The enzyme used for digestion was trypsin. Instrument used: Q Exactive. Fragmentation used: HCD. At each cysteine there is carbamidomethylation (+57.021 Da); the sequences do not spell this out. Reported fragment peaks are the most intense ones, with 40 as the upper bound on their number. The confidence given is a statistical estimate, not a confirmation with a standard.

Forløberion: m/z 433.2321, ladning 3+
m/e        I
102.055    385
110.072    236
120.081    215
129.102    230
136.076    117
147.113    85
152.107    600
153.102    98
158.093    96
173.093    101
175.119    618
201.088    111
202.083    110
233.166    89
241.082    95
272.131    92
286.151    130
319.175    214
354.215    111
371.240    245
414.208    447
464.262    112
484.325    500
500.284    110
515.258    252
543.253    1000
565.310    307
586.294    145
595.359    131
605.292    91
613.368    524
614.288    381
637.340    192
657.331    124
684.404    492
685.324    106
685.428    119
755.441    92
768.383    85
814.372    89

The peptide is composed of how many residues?
Number of residues: 10.

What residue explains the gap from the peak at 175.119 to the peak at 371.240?
The observed gap, 196.121, agrees with the residue mass of lysine (K) with crotonylation, 196.121.

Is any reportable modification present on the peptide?
Yes (crotonylation on K9).

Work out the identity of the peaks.
* 175.12 = y1
* 371.24 = y2
* 484.33 = y3
* 613.37 = y4
* 684.40 = y5
* 755.44 = y6
* 286.15 = b2
* 414.21 = b3
* 543.25 = b4
* 272.13 = b4^2+
* 614.29 = b5
* 685.32 = b6
* 814.37 = b7
* 158.09 = y1-17
* 354.22 = y2-17
* 595.36 = y4-18
* 515.26 = a4
* 586.29 = a5
* 657.33 = a6
* 173.09 = EA-28 internal
* 201.09 = EA internal
* 102.06 = immonium E

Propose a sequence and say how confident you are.
- REQEAAELK[+68.0262]R	99%

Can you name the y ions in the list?
y1, y2, y3, y4, y5 and y6.